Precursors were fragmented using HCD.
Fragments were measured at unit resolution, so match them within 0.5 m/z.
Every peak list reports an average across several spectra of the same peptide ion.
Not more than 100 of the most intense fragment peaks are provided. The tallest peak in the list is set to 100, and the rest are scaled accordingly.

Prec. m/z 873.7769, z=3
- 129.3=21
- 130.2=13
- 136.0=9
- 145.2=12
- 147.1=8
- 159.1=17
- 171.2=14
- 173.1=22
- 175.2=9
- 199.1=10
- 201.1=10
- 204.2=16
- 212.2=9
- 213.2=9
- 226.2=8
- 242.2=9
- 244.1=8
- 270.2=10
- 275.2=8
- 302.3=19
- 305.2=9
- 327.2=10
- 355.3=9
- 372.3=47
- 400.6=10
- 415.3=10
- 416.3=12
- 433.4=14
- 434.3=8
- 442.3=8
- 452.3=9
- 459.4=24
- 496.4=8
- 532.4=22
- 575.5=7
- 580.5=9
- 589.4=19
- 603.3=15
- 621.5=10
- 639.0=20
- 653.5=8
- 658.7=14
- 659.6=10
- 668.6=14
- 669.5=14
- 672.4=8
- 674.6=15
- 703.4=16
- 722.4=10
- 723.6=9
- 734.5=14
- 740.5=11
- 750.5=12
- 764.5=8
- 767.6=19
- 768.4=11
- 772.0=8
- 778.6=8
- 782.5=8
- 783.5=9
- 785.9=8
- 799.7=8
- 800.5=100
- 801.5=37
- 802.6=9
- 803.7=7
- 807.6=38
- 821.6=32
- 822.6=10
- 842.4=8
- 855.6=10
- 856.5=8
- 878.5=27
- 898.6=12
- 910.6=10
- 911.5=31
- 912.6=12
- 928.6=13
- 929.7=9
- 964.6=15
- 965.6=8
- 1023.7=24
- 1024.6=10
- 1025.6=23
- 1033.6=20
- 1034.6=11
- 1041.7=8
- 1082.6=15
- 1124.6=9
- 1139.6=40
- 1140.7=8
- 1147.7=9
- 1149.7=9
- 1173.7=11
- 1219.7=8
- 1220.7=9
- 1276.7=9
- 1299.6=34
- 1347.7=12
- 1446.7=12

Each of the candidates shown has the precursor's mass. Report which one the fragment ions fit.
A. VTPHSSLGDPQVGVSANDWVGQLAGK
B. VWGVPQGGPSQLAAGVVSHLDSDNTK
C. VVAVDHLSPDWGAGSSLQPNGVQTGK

Option C: VVAVDHLSPDWGAGSSLQPNGVQTGK.

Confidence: 99%
Labelled peaks: y1 (147.1), immonium W (159.1), a2 (171.2), b2 (199.1), y2 (204.2), b3 (270.2), y3 (305.2), y4-18 (415.3), y4 (433.4), y5 (532.4), y6 (589.4), b6 (621.5), b12^2 (639.0), y14^2 (672.4), b13^2 (674.6), y7 (703.4), b7 (734.5), y8-18 (782.5), y8-17 (783.5), y8 (800.5), y8+i (801.5), b8 (821.6), b8+i (822.6), b18^2 or y9-18 (910.6), y9-17 (911.5), y9-17+i (912.6), y9 (928.6), y9+i (929.7), y10-18 (1023.7), b10 (1033.6), b10+i (1034.6), y10 (1041.7), b11 (1219.7), b12 (1276.7), b13 (1347.7)